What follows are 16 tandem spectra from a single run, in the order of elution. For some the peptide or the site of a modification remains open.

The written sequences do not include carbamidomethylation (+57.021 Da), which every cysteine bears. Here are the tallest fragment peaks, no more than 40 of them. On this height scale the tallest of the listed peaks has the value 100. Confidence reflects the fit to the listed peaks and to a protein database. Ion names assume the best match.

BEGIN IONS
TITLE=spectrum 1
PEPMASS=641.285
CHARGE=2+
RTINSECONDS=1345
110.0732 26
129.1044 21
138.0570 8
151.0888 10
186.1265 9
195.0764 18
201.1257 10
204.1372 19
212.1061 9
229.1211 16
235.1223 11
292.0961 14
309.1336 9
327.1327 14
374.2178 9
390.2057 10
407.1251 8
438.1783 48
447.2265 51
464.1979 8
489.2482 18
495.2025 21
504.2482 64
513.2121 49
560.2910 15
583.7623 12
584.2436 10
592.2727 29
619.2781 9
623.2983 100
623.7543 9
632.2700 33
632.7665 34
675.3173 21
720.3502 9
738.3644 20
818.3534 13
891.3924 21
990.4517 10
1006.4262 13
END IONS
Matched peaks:
- 110.07: immonium H
- 129.10: y1-H2O
- 327.13: b2
- 390.21: y3
- 464.20: b3
- 632.27: y5
- 632.77: parent-NH3++
- 818.35: y6
Peptide: YYHWQ[-17.0265]MENK, 0.20 / YYHWQMEN[-17.0265]K, 0.05
Too few site-determining ions to place the modification firmly.
Precursor neutral mass: 1280.555 Da

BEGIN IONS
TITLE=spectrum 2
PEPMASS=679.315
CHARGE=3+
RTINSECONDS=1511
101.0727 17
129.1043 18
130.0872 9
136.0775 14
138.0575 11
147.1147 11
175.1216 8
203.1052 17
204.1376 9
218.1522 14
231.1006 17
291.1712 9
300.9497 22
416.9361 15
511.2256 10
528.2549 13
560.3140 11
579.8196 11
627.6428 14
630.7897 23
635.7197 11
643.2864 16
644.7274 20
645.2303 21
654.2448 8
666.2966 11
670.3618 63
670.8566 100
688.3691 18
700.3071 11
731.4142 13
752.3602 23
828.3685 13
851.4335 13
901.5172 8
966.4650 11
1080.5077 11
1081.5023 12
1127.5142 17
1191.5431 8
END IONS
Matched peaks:
- 101.07: immonium Q
- 129.10: y1-H2O
- 130.09: y1-NH3
- 136.08: immonium Y
- 147.11: y1
- 218.15: y2
- 511.23: b4-NH3
- 528.25: b4
- 560.31: y5
- 643.29: b5
- 670.36: y6-H2O
- 688.37: y6
- 700.31: b6
- 828.37: b7
- 851.43: y7
- 966.47: y8
- 1080.51: y9
- 1081.50: y9 isotope
- 1191.54: y10-NH3
Peptide: ERQNN[+0.9840]GQQNDYQENVAK, 0.90 / ERQN[+0.9840]NGQQNDYQENVAK, 0.05
Too few site-determining ions to place the modification firmly.
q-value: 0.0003; Precursor neutral mass: 2034.923 Da

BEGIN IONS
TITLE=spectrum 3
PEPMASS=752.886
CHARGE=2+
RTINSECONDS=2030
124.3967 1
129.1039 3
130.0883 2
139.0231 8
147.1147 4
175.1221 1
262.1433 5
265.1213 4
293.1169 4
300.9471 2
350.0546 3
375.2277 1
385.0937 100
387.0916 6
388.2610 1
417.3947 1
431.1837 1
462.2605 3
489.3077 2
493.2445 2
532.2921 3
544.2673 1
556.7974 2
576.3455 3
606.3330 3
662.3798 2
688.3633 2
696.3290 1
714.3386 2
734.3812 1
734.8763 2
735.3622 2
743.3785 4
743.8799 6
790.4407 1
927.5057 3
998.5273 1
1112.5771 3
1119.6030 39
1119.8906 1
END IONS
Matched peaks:
- 129.10: y1-H2O
- 130.09: y1-NH3
- 147.11: y1
- 262.14: y2
- 265.12: a2
- 293.12: b2
- 375.23: y3
- 462.26: y4
- 556.80: y10++
- 606.33: y11++
- 662.38: y6
- 696.33: b6-H2O
- 714.34: b6
- 743.38: parent-H2O++
- 743.88: parent-NH3++
- 790.44: y7
- 927.51: y8
- 998.53: y9
- 1112.58: y10
Peptide: EYVNAHQTVSLDK isolated at M+1, 0.99
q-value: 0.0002; Precursor neutral mass: 1503.757 Da (M+1 peak)

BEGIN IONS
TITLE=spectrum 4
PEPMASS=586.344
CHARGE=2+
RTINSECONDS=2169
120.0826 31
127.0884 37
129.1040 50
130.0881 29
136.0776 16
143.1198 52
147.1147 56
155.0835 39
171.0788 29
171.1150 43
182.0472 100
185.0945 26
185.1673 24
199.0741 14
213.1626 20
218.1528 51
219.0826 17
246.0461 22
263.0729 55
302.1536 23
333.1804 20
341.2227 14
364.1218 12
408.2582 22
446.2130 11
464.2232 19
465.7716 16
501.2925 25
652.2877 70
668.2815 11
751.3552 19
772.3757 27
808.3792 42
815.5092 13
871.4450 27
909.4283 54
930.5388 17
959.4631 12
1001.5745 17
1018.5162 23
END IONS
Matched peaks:
- 129.10: y1-H2O
- 130.09: y1-NH3
- 143.12: a2
- 147.11: y1
- 171.12: b2
- 408.26: y7++
- 465.77: y8++
- 501.29: y9++
- 815.51: y7
- 930.54: y8
- 1001.57: y9
Peptide: GLAN[+0.9840]NKVDVIK, 0.70
Precursor neutral mass: 1170.673 Da

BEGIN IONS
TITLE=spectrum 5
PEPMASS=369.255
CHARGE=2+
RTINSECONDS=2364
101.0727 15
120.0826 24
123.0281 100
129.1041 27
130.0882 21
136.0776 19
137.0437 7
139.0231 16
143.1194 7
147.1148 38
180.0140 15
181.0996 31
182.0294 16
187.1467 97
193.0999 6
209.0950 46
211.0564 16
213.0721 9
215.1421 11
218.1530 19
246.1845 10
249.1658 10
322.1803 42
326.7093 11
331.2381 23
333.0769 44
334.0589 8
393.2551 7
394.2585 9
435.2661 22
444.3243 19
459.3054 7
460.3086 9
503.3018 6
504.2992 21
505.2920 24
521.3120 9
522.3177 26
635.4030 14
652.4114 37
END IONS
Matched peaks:
- 130.09: y1-NH3
- 147.11: y1
- 218.15: y2
- 331.24: y3
- 444.32: y4
Peptide: LT[-18.0106]PILAK, 0.35
Precursor neutral mass: 736.495 Da

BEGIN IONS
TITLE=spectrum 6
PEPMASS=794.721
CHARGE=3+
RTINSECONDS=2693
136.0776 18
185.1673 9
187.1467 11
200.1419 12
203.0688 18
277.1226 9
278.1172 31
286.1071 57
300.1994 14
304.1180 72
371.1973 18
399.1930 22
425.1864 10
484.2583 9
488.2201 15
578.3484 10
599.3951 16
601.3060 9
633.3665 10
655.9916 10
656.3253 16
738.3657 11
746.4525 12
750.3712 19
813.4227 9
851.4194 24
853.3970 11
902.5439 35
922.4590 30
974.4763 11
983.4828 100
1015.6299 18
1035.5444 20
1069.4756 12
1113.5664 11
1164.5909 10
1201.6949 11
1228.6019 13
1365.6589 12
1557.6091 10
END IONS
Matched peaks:
- 200.14: y2-H2O
- 203.07: b2
- 286.11: b3-H2O
- 304.12: b3
- 399.19: b4-H2O
- 484.26: y4
- 488.22: internal-PFNE
- 601.31: internal-PFNEI
- 738.37: internal-PFNEIH
- 813.42: y7
- 974.48: y17-H2O++
- 983.48: y17++
- 1113.57: y10
- 1228.60: y11
- 1365.66: y12
Peptide: SDTIPFNEIHN[+0.9840]SNVSLEHEAK, 0.85
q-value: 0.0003; Precursor neutral mass: 2381.141 Da

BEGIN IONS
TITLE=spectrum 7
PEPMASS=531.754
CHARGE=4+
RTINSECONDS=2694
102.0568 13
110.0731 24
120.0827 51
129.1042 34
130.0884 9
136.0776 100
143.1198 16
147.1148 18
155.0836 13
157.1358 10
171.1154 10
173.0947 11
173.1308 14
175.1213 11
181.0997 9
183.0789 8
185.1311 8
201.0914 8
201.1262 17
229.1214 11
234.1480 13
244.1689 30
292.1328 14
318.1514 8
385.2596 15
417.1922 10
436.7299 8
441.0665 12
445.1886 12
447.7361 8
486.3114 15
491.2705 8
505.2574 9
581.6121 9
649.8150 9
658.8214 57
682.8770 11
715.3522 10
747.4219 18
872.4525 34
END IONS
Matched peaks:
- 102.06: a1
- 110.07: immonium H
- 120.08: immonium F
- 129.10: y1-H2O
- 130.09: y1-NH3
- 136.08: immonium Y
- 143.12: internal-LG-CO
- 147.11: y1
- 171.12: internal-LG
- 173.09: a2
- 173.13: internal-SL-CO
- 183.08: b2-H2O
- 201.09: b2
- 201.13: internal-SL
- 234.15: y2
- 292.13: internal-YQ
- 436.73: y7++
- 445.19: internal-GSYH
- 491.27: y4
- 505.26: y8++
- 649.82: y11-H2O++
- 658.82: y11++
- 872.45: y7
Peptide: EAYQDSLGSYHPHFWASK isolated at M+1, 0.90
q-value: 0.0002; Precursor neutral mass: 2122.987 Da (M+1 peak)

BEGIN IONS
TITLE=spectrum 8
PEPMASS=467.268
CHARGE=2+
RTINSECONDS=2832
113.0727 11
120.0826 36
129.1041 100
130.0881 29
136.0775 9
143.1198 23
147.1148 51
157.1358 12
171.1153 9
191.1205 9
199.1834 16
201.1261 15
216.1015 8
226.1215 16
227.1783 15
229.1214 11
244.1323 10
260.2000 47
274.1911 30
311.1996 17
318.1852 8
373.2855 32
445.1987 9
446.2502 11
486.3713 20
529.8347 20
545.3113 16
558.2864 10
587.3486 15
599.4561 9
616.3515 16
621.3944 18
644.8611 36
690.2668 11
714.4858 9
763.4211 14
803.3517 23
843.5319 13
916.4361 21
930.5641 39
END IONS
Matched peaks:
- 120.08: immonium F
- 143.12: a2
- 171.12: b2
- 274.19: y2
- 318.19: b3
- 545.31: b6
- 616.35: y6
- 763.42: y7
Peptide: GIFAVGDVR, 0.70
Precursor neutral mass: 932.521 Da

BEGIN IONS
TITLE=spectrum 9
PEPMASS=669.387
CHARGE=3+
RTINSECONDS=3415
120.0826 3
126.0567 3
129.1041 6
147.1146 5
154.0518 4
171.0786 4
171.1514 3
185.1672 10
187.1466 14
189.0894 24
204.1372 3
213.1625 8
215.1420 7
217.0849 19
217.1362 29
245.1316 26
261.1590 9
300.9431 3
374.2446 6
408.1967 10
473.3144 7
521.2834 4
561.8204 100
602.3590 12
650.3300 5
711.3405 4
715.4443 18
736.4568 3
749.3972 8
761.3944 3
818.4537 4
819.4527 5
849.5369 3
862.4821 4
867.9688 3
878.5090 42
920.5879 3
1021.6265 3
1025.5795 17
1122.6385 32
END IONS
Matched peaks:
- 120.08: immonium F
- 818.45: y7
- 819.45: y7 isotope
Peptide: RVAFITGSLLEPINGVYR isolated at M+1, 0.55
Precursor neutral mass: 2005.139 Da (M+1 peak)

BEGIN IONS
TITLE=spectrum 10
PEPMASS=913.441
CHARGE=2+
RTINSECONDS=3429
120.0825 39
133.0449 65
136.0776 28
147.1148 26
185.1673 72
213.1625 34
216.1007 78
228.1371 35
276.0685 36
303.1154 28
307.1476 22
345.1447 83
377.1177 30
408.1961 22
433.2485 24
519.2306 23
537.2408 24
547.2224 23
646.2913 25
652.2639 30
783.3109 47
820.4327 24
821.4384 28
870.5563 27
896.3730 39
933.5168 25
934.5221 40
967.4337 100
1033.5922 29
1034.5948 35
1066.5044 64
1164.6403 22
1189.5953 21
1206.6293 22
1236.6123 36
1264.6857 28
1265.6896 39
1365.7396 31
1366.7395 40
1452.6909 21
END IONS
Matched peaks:
- 133.04: immonium C(cam)
- 147.11: y1
- 185.17: a2
- 213.16: b2
- 307.15: y2
- 377.12: internal-CDT
- 408.20: y3
- 519.23: y4-H2O
- 537.24: y4
- 646.29: b6
- 652.26: y5
- 783.31: y6
- 967.43: y8
- 1066.50: y9
- 1236.61: y11
- 1452.69: y13
Peptide: LVCDTGLVALMDETCK isolated at M+1, 0.99
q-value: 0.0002; Precursor neutral mass: 1824.867 Da (M+1 peak)

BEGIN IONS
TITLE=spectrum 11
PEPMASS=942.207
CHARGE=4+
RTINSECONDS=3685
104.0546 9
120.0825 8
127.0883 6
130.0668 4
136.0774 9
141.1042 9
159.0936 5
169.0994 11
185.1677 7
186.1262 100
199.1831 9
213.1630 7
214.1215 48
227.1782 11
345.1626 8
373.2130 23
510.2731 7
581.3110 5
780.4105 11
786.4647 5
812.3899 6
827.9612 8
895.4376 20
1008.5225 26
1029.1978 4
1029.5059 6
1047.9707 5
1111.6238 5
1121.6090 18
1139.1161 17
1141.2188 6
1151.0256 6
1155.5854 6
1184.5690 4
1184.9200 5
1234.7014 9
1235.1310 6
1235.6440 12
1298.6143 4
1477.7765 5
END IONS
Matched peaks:
- 104.05: immonium M
- 120.08: immonium F
- 136.08: immonium Y
- 186.13: a2
- 199.18: internal-LL-CO
- 214.12: b2
- 227.18: internal-LL
- 345.16: b3
- 373.21: y3
- 510.27: y4
- 581.31: y5
- 780.41: y7
- 895.44: y8
- 1008.52: y9
- 1029.51: y27+++
- 1121.61: y10
- 1141.22: y30+++
- 1234.70: y11
- 1477.78: y13
Peptide: NVMDGYFDNSGYHLNVN[+0.9840]VFTNELLLDAQAHPEK, 0.20 / NVMDGYFDN[+0.9840]SGYHLNVNVFTNELLLDAQAHPEK, 0.20 / NVMDGYFDNSGYHLN[+0.9840]VNVFTNELLLDAQAHPEK, 0.20 / NVMDGYFDNSGYHLNVNVFTNELLLDAQAHPEK isolated at M+1, 0.20
The 1 Da shift has two readings: isotope or deamidation.
Precursor neutral mass: 3764.799 Da

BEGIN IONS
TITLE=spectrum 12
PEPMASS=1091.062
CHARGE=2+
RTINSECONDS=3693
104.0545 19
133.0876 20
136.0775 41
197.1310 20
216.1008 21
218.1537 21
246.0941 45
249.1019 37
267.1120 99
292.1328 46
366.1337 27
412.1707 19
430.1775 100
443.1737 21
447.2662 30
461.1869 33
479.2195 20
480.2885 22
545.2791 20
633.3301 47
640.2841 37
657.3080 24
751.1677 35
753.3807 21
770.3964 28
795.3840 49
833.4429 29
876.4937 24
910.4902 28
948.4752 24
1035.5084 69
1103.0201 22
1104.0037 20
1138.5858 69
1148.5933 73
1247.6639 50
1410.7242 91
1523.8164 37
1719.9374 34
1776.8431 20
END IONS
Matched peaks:
- 104.05: immonium M
- 136.08: immonium Y
- 197.13: internal-PV
- 216.10: internal-NT
- 246.09: b2
- 443.17: b4-H2O
- 447.27: y4
- 461.19: b4
- 633.33: y6
- 640.28: b6-NH3
- 657.31: b6
- 770.40: b7
- 833.44: y8
- 948.48: y9
- 1035.51: y10
- 1148.59: y11
- 1247.66: y12
- 1410.72: y13
- 1523.82: y14
- 1719.94: y16
Peptide: MNTNPVIYVLSDSIGETAQK isolated at M+1, 0.99
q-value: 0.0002; Precursor neutral mass: 2180.109 Da (M+1 peak)

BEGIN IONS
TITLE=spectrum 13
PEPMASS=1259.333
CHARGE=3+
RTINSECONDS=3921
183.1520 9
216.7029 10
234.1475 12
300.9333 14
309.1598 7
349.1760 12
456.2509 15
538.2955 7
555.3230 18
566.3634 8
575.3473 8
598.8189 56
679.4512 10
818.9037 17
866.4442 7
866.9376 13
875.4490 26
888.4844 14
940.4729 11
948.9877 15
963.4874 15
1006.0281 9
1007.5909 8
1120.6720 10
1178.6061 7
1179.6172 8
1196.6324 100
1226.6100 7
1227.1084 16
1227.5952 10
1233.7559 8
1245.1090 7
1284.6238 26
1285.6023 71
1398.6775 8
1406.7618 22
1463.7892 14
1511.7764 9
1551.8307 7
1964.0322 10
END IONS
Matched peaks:
- 234.15: y2
- 309.16: internal-PPN
- 349.18: y3
- 575.35: y5
- 598.82: y11++
- 818.90: b15++
- 866.44: b16-H2O++
- 866.94: b16-NH3++
- 875.45: b16++
- 888.48: y8
- 940.47: b17-NH3++
- 948.99: b17++
- 1178.61: b11
- 1179.62: y11-NH3
- 1196.63: y11
- 1406.76: y13
- 1463.79: y14
Peptide: EVVLGDVVHETNTENLFILTSGPIPPNPSELLDSK isolated at M+2, 0.90
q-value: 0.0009; Precursor neutral mass: 3774.977 Da (M+2 peak)

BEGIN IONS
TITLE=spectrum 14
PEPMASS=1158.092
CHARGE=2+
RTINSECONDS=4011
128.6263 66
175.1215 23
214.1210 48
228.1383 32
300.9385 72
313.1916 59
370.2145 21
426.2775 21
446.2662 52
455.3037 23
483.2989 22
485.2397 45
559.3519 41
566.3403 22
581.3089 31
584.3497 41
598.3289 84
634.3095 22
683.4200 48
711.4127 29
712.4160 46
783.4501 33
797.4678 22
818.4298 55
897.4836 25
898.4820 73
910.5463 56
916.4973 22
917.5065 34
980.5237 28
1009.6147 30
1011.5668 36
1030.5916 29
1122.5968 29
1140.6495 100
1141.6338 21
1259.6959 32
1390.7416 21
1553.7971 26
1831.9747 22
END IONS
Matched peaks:
- 175.12: y1
- 214.12: b2
- 313.19: b3
- 426.28: b4
- 455.30: a5
- 483.30: b5
- 634.31: y5
- 818.43: y7
- 917.51: y8
- 1030.59: y9
- 1259.70: y11
- 1390.74: y12
- 1553.80: y13
Peptide: VNVLGMM[+15.9949]YMTQLVALQMAER isolated at M+1, 0.70 / VNVLGM[+15.9949]MYMTQLVALQMAER isolated at M+1, 0.25
Too few site-determining ions to place the modification firmly.
Precursor neutral mass: 2314.169 Da (M+1 peak)

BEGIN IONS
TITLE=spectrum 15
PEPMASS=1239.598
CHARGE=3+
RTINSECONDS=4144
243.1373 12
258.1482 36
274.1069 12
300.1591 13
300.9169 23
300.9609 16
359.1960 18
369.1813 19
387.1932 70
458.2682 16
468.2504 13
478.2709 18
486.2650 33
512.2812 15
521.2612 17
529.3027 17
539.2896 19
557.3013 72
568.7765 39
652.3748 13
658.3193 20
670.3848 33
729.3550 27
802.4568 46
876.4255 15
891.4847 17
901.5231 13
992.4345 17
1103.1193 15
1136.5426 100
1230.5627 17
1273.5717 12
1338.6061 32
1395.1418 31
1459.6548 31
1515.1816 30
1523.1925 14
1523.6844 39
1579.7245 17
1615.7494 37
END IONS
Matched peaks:
- 243.14: internal-LE
- 258.15: b3
- 274.11: internal-ESG
- 300.16: internal-GLE
- 359.20: a4
- 369.18: b4-H2O
- 387.19: b4
- 458.27: a5
- 468.25: b5-H2O
- 486.27: b5
- 521.26: y4
- 529.30: a6
- 539.29: b6-H2O
- 557.30: b6
- 568.78: y9++
- 652.37: b7-H2O
- 658.32: y5
- 670.38: b7
- 729.36: y6
- 876.43: y7
- 1136.54: y9
- 1230.56: y22++
- 1338.61: y24++
- 1395.14: y25++
- 1459.65: y26++
- 1515.18: y27-NH3++
- 1523.68: y27++
- 1615.75: y29++
Peptide: SGLEVAIQEIESGASFISSN[+0.9840]EDDSIPYFAHCVSR isolated at M+1, 0.85
Precursor neutral mass: 3715.772 Da (M+1 peak)

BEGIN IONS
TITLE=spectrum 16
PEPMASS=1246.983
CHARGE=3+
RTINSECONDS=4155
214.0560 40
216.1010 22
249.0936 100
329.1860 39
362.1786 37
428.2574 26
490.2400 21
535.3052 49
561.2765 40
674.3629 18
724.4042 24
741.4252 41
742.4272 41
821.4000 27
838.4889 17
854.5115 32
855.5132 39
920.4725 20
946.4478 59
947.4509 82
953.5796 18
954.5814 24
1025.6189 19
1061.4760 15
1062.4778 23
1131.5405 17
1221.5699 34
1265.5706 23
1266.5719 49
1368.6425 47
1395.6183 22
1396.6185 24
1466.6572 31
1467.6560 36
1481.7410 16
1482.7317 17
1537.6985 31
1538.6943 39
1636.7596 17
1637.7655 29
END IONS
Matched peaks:
- 249.09: b2
- 362.18: b3
- 428.26: internal-ELGK
- 490.24: b4
- 535.31: y5
- 561.28: b5
- 674.36: b6
- 821.40: y8
- 920.47: y9
- 1221.57: y12
- 1368.64: y13
Peptide: TM[+15.9949]IQAITDALALELGKDENVLIFGEDVGNN[+0.9840]GGVFR isolated at M+2, 0.80 / TM[+15.9949]IQAITDALALELGKDENVLIFGEDVGN[+0.9840]NGGVFR isolated at M+2, 0.05
Precursor neutral mass: 3737.927 Da (M+2 peak)

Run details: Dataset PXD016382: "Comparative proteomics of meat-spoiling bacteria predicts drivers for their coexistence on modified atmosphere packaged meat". The sample was digested using trypsin. How were the spectra acquired? On Q Exactive HF-X, using HCD.